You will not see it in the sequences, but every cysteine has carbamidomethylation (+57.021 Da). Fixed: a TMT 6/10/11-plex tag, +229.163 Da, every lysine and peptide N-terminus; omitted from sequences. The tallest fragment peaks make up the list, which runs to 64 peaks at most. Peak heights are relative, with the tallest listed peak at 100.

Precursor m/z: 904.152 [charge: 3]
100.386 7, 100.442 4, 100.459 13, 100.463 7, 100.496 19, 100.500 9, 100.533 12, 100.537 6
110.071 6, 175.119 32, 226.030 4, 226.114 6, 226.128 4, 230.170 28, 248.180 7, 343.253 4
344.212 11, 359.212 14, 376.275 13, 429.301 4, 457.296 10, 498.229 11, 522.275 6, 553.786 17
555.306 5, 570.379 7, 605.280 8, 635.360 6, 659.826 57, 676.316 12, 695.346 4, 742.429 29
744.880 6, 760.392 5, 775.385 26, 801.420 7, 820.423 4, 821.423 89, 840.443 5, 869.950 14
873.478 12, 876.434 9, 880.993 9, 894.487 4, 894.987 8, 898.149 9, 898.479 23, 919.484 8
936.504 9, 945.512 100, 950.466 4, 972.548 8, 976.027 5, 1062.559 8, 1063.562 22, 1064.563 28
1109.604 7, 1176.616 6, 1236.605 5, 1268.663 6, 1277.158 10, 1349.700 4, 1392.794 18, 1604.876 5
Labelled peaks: y1 +R 175.119; y7 760.392; y8 +L 873.478; y9 +V 972.548; y10 +H 1109.604; y10++ 555.306; y13 +AVI 1392.794; y15 +PD 1604.876; y16++ +R 880.993; y17++ +E 945.512; y21++ 1176.616; b1 +E 359.212; b2 +Y 522.275; b3 +L 635.360; b5 +AD 821.423; b6 +E 950.466; b7++ +R 553.786; b9++ +PD 659.826; b10++ +A 695.346; b11++ +V 744.880; b12++ +I 801.420; b13++ +H 869.950; b14++ +V 919.484; b15++ +L 976.027; b21++ 1268.663; y17-H2O++ 936.504; precursor-H2O+++ 898.149; precursor-NH3+++ 898.479; int DERP 498.229; Imm-H 110.071; cleaved tag 230.170
Proposed peptide: EYLADERPDAVIHVLNASALER, almost certain, 99%
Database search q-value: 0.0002 | Organism: Oceanidesulfovibrio marinus | Measured neutral mass: 2709.434 Da | Stretches of unproven order: A4-D5, P8-D9, N16-E21

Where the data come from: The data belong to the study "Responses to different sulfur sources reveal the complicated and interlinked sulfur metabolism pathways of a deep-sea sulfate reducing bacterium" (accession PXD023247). The sample originates from Oceanidesulfovibrio marinus. The sample: run type: fraction series; strain: CS1; material: cells. Digestion of the proteins employed trypsin. The measurements used Q Exactive Plus as the mass spectrometer and HCD for fragmentation.